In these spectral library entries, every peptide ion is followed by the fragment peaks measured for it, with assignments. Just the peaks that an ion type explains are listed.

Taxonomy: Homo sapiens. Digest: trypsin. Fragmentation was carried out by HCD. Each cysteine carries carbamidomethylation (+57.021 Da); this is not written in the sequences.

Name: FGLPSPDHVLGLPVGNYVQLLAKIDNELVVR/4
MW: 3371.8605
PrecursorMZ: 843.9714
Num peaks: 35
120.080 20 F immonium
136.076 4 Y immonium
169.133 11 int. PV-CO
197.128 10 int. PV
205.097 29 b2
318.181 14 b3
560.787 5 b11^2
633.294 16 int. PSPDHV
635.373 6 y11^2
691.925 7 y12^2
714.075 43 y19^3
729.422 5 y6
755.955 16 y13^2
805.488 12 y14^2
887.015 12 y15^2
944.045 12 y16^2
957.532 20 y8
964.025 5 y17-NH3^2
972.545 50 y17^2
986.867 9 y27^3
1013.565 10 y18-NH3^2
1019.236 62 y28^3
1022.072 22 y18^2
1062.104 6 y19-NH3^2
1070.606 100 y19^2
1075.941 6 y30^3
1085.624 17 y9
1120.573 14 b11
1155.663 18 y21^2
1156.664 34 y10
1212.213 19 y22^2
1233.661 48 b12
1269.755 18 y11
1382.863 9 y12
1510.896 10 y13
Confidence: firm, 99%

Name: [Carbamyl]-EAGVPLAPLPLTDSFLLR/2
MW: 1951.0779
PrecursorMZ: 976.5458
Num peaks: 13
120.081 12 F immonium
173.055 11 b1
175.119 9 y1
183.149 26 int. PL-CO
211.143 23 int. PL
244.092 34 b2
282.181 28 int. PLA
301.113 100 b3
400.182 9 b4
635.383 22 y5
1061.584 31 y9
1271.737 64 y11
1552.906 70 y14
Confidence: firm, 99%

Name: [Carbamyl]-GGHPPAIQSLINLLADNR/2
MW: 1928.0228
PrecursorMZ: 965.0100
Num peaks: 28
169.097 6 int. PA
173.128 8 int. SL-CO
175.119 19 y1
199.180 5 int. LI-CO
201.123 8 int. SL
227.175 6 int. LI
228.134 5 int. IN
235.118 5 int. HP
266.149 6 int. PPA
267.120 20 a3
282.181 5 int. PAI
289.161 25 y2
295.114 40 b3
379.233 6 int. PPAI
392.168 6 b4
475.227 6 y4
560.259 5 b6
588.306 5 y5
673.335 6 b7
815.435 5 y7
817.963 100 y15^2
928.523 8 y8
956.505 10 precursor-NH3^2
1128.647 13 y10
1256.688 15 y11
1369.791 8 y12
1537.877 23 y14
1634.918 38 y15
Confidence: firm, 99%